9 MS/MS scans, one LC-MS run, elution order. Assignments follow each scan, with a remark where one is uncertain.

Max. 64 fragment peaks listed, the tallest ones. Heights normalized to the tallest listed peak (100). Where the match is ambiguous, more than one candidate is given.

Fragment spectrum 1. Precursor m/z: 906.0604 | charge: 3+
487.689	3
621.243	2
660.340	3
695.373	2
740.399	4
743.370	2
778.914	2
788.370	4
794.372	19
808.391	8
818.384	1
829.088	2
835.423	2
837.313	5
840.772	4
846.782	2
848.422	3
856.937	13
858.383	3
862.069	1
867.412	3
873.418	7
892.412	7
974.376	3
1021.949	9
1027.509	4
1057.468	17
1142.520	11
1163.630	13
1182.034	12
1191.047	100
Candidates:
  S(+79.97)PAPGLASGDRPPSVSSVHSEGDC(+57.02)NR	probable
Molecular formula: C106H171N36O44PS
Calculated monoisotopic mass: 2715.1708 Da
Cleavages seen: 8 of 25
Peak annotations: y5 = 621.243; y7 = 837.313; y8 = 974.376; y8++ = 487.689; y16++ = 892.412; y19++ = 1021.949; y20++ = 1057.468; y22++ = 1142.520; y23++ = 1191.047; y23+++ = 794.372; y23-H2O++ = 1182.034

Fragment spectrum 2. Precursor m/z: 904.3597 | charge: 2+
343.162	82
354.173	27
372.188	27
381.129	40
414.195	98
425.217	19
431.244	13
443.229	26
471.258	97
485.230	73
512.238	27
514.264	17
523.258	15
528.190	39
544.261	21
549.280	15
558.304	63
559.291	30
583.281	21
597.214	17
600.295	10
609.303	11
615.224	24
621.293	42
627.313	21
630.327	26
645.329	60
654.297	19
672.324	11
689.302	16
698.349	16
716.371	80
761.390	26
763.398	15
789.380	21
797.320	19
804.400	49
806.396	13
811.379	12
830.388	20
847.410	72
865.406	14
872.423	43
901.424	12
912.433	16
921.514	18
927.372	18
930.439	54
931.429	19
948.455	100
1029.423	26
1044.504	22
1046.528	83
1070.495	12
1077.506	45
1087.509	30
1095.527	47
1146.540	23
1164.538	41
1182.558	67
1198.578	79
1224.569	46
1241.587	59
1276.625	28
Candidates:
  (+42.01)-AES(+79.97)SESFTMASSPAQR	possible
  (+42.01)-AESS(+79.97)ESFTMASSPAQR	possible
The doubt is over which residue is modified.
Peak annotations for the first candidate: y5 = 558.304; y6 = 645.329; y7 = 716.371; y8 = 847.410; y9 = 948.455; y10 = 1095.527; y11 = 1182.558; y6-H2O = 627.313; y8-NH3 = 830.388; y9-H2O = 930.439; y9-NH3 = 931.429; y10-H2O = 1077.506; y11-H2O = 1164.538; b5-H3PO4 = 528.190; b6-H3PO4 = 615.224; int ASSP = 343.162

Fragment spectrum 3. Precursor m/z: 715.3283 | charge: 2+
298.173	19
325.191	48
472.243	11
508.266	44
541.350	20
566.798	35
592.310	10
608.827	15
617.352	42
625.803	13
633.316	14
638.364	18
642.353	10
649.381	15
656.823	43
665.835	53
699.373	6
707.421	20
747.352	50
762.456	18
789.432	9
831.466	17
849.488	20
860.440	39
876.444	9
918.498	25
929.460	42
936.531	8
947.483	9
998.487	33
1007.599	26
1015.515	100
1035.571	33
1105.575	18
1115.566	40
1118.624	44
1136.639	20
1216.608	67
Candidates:
  RVS(+79.97)PLNLSSVT(+79.97)P	possible
  RVS(+79.97)PLNLSS(+79.97)VTP	unlikely
  RVS(+79.97)PLNLS(+79.97)SVTP	unlikely
The doubt is over which residue is modified.
Peak annotations for the first candidate: b5 = 633.316; b6 = 747.352; b7 = 860.440; b8 = 947.483; y3-H3PO4 = 298.173; y5-H3PO4 = 472.243; y7-H3PO4 = 699.373; b6-H3PO4 = 649.381; b6-H3PO4++ = 325.191; b7-H3PO4 = 762.456; b8-H3PO4 = 849.488; b8-H2O = 929.460; b9-H3PO4 = 936.531; b10-H2O = 1115.566; b11-H3PO4 = 1216.608

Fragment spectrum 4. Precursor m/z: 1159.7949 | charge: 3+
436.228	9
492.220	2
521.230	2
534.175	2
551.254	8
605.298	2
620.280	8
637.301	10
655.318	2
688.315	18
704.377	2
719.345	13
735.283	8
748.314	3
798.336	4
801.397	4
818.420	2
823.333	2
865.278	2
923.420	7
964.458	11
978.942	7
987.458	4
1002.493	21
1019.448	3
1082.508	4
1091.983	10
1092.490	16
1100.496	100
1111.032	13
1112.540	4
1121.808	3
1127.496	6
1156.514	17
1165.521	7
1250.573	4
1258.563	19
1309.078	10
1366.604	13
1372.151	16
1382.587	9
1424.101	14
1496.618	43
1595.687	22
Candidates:
  GYDS(+79.97)EDDTWEPEQHLVNC(+57.02)EEYIHDFNR	possible
  GYDSEDDT(+79.97)WEPEQHLVNC(+57.02)EEYIHDFNR	unlikely
The doubt is over which residue is modified.
Peak annotations for the first candidate: y3 = 436.228; y4 = 551.254; y5 = 688.315; y6 = 801.397; y7 = 964.458; y10 = 1382.587; y11 = 1496.618; y12 = 1595.687; y14++ = 923.420; y15++ = 987.458; y17++ = 1100.496; y15-NH3++ = 978.942; y17-NH3++ = 1091.983; y18-NH3++ = 1156.514; b5-H3PO4 = 534.175; b8-H3PO4 = 865.278; int PEQH = 492.220; y17-NH3++ 13C = 1092.490

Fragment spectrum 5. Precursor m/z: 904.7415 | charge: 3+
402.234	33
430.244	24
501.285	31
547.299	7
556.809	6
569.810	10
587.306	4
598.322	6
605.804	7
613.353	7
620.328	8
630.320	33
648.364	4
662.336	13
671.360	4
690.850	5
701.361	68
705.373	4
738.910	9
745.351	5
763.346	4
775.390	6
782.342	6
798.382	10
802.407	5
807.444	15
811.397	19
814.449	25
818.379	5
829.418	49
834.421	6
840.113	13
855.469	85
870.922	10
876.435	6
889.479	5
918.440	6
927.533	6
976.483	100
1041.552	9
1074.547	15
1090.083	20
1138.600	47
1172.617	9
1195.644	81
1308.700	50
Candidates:
  S(+79.97)NSAPLIHGLSDTS(+79.97)PVFQAEAPSAR	unlikely
  SNS(+79.97)APLIHGLSDTS(+79.97)PVFQAEAPSAR	unlikely
  S(+79.97)NSAPLIHGLSDT(+79.97)SPVFQAEAPSAR	unlikely
  S(+79.97)NSAPLIHGLS(+79.97)DTSPVFQAEAPSAR	unlikely
The doubt is over which residue is modified.
Peak annotations for the first candidate: y4 = 430.244; y5 = 501.285; y6 = 630.320; y7 = 701.361; y8 = 829.418; y9 = 976.483; y11 = 1172.617; b7 = 763.346; y8-H2O = 811.397; b8-H3PO4 = 802.407

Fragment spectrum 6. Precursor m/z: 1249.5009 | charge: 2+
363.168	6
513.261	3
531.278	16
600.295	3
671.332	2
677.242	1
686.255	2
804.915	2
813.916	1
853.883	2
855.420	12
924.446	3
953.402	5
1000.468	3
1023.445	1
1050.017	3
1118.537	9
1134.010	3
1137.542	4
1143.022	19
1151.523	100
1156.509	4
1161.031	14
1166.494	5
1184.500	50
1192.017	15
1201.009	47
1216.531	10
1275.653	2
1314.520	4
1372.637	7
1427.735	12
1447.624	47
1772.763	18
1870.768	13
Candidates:
  SSEFEDFWRPPS(+79.97)PSAS(+79.97)PASEK	probable
Molecular formula: C104H150N26O42P2
Calculated monoisotopic mass: 2496.9876 Da
Cleavages seen: 3 of 20
Peak annotations: y5 = 531.278; y9 = 953.402; y12 = 1314.520; b9 = 1184.500; y5-H2O = 513.261; y6-H3PO4 = 600.295; y7-H3PO4 = 671.332; y9-H3PO4 = 855.420; y12-H3PO4 = 1216.531; y13-H3PO4 = 1372.637; b6-H2O = 677.242; b9-H2O = 1166.494; b12-H3PO4 = 1447.624; a9 = 1156.509

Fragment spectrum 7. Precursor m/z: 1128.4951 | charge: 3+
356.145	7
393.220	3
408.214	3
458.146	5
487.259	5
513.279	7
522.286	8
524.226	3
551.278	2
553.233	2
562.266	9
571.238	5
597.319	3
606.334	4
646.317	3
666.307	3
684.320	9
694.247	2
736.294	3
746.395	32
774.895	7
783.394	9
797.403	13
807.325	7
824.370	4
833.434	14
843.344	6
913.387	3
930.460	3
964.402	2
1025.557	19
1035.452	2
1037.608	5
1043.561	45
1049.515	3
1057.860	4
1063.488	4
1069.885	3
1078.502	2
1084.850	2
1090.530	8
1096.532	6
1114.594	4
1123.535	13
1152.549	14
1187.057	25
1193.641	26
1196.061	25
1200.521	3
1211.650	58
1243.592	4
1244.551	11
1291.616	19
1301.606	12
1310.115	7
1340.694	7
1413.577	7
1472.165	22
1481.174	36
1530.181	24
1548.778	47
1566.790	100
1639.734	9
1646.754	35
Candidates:
  LLGS(+79.97)SEDLSSDSESHLPEEPAPLS(+79.97)PQQAFR	possible
  LLGSS(+79.97)EDLSSDSESHLPEEPAPLS(+79.97)PQQAFR	unlikely
The doubt is over which residue is modified.
Peak annotations for the first candidate: y3 = 393.220; y6 = 746.395; y7 = 913.387; y9 = 1123.535; y9++ = 562.266; y11 = 1291.616; y11++ = 646.317; y14 = 1646.754; y23++ = 1301.606; y7-H3PO4++ = 408.214; y9-H3PO4 = 1025.557; y9-H3PO4++ = 513.279; y11-H3PO4 = 1193.641; y11-H3PO4++ = 597.319; y14-H3PO4 = 1548.778; y14-H3PO4++ = 774.895; y21-H3PO4++ = 1152.549; y22-H3PO4++ = 1196.061; y24-H3PO4++ = 1310.115; y28-H3PO4++ = 1530.181; b7-H3PO4 = 684.320; b8-H3PO4 = 797.403; b9-H2O = 964.402; b16-H3PO4 = 1639.734; b23-H3PO4++ = 1187.057; int PEE = 356.145

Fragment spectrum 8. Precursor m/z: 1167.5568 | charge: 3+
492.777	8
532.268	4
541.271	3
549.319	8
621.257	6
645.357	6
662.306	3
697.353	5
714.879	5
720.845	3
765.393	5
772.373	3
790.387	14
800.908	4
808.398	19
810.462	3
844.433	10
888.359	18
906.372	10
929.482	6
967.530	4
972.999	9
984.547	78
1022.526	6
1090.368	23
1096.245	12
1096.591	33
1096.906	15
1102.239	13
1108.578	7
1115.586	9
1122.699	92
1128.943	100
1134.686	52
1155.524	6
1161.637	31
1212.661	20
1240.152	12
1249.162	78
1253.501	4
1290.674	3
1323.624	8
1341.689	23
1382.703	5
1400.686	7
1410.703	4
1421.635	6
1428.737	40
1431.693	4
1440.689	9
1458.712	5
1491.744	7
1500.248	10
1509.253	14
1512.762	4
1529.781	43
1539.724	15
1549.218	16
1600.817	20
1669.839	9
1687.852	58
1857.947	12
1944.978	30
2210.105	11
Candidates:
  EVS(+79.97)SRPST(+79.97)PGLSVVSGISATSEDIPNKIEDLR	unlikely
  EVSS(+79.97)RPST(+79.97)PGLSVVSGISATSEDIPNKIEDLR	unlikely
  EVSSRPS(+79.97)T(+79.97)PGLSVVSGISATSEDIPNKIEDLR	unlikely
  EVS(+79.97)SRPS(+79.97)TPGLSVVSGISATSEDIPNKIEDLR	unlikely
The doubt is over which residue is modified.
Peak annotations for the first candidate: y4 = 532.268; y5 = 645.357; y8 = 984.547; y8++ = 492.777; y9++ = 549.319; y10 = 1212.661; y11 = 1341.689; y12 = 1428.737; y12++ = 714.879; y13 = 1529.781; y13++ = 765.393; y14 = 1600.817; y14++ = 800.908; y15 = 1687.852; y15++ = 844.433; y17 = 1857.947; y17++ = 929.482; y18 = 1944.978; y18++ = 972.999; y19++ = 1022.526; y21++ = 1115.586; y24++ = 1249.162; y27++ = 1431.693; y8-NH3 = 967.530; y12-H2O = 1410.703; y13-NH3 = 1512.762; y15-H2O = 1669.839; y24-H2O++ = 1240.152; y25-H3PO4++ = 1290.674; y27-H3PO4++ = 1382.703; b5-H3PO4 = 541.271; b8-H3PO4 = 906.372; b11-H2O = 1253.501; b14-H3PO4 = 1458.712; int PNKIED = 697.353

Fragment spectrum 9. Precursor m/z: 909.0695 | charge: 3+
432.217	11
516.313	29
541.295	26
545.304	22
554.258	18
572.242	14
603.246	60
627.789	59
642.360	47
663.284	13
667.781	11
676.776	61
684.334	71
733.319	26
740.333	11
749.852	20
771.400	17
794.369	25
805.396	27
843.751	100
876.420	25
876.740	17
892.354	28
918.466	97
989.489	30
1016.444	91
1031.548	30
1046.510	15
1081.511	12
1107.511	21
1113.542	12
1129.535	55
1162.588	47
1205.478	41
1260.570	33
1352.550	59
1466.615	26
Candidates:
  SGS(+79.97)PRPTEPTDFLMLFEGS(+79.97)PSGKK	possible
  S(+79.97)GSPRPTEPTDFLMLFEGS(+79.97)PSGKK	unlikely
  SGSPRPT(+79.97)EPTDFLMLFEGS(+79.97)PSGKK	unlikely
The doubt is over which residue is modified.
Peak annotations for the first candidate: y5 = 516.313; y7 = 740.333; y9 = 1016.444; y10 = 1129.535; y11 = 1260.570; b8 = 892.354; b11 = 1205.478; b11++ = 603.246; b12 = 1352.550; b12++ = 676.776; b13++ = 733.319; y7-H3PO4 = 642.360; y8-H3PO4 = 771.400; y9-H3PO4 = 918.466; y10-H3PO4 = 1031.548; y11-H3PO4 = 1162.588; b8-H3PO4 = 794.369; b11-H3PO4 = 1107.511; b11-H3PO4++ = 554.258; b12-H3PO4++ = 627.789; b12-H2O++ = 667.781; b13-H3PO4++ = 684.334; b14-H3PO4++ = 749.852; precursor-H3PO4+++ = 876.420

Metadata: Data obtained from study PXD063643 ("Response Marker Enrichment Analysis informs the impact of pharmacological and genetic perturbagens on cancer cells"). Sample source (organism): Homo sapiens. Conditions of this sample: strain: P31/FUJ; material: acute myeloid leukaemia cell line cells; health: acute myeloid leukaemia; extract: phosphopeptide enrichment (TiO2). Protein digestion was performed with trypsin. Instrument for these spectra: Q Exactive.